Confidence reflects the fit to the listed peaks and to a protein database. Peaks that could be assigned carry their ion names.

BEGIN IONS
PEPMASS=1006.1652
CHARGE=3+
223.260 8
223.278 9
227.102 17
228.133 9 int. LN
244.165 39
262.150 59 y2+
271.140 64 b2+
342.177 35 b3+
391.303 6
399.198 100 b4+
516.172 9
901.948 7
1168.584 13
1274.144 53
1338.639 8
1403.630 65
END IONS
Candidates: {"[+43.0058]-LNAGAPDGSADSMAALRSGLNELKSAVDSR": "40%", "something else": "60%"}

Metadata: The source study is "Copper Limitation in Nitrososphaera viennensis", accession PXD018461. The sample was sourced from Nitrososphaera viennensis EN76. Protease: trypsin. Acquired on Q Exactive Plus. The peak lists were processed by MaxQuant, which moves fragments of known charge to their 1+ m/z.